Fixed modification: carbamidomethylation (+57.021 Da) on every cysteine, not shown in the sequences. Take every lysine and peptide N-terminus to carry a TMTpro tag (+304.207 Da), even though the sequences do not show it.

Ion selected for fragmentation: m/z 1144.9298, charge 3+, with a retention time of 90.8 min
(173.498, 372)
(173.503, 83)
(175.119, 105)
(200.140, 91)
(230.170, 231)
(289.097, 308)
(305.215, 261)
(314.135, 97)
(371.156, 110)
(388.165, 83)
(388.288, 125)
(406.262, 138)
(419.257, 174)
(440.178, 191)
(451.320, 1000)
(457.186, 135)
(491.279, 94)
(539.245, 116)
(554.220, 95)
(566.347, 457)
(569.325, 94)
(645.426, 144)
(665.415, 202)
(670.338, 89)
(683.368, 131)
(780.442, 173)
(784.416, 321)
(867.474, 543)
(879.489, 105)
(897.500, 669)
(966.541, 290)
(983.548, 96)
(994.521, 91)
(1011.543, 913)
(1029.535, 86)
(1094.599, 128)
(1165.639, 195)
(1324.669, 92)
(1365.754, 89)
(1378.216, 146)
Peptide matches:
#1 TYNTINPTDGSVICQVSLAQVSDVDK [99%]
Molecular formula: C135[13C]14H244N34[15N]4O51S; Mass error: -1.9 ppm; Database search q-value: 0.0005; Protein: Cytosolic 10-formyltetrahydrofolate dehydrogenase (Aldh1l1, P28037); Taxon: Rattus norvegicus; Residues whose order the peaks leave open: P7-D9, G10-V16, S17-L18
What each peak is:
451.320,y1+
566.347,y2+
665.415,y3+
780.442,y4+
867.474,y5+
966.541,y6+
1094.599,y7+
1165.639,y8+
1365.754,y10+
406.262,b1+
569.325,b2+
683.368,b3+
784.416,b4+
897.500,b5+
1011.543,b6+
1324.669,b9+
879.489,b5-H2O+
994.521,b6-NH3+
983.548,a6+
289.097,internal CQ
314.135,internal PTD
371.156,internal PTDG
388.165,internal CQV
305.215,intact tag

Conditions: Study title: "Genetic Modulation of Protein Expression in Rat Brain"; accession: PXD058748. Taxonomy: Rattus norvegicus. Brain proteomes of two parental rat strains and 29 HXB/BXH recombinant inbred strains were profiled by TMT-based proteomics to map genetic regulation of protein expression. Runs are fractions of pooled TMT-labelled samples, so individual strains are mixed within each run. Experimental condition: material: whole brain. The protease here was trypsin. Measured on Orbitrap Fusion (HCD).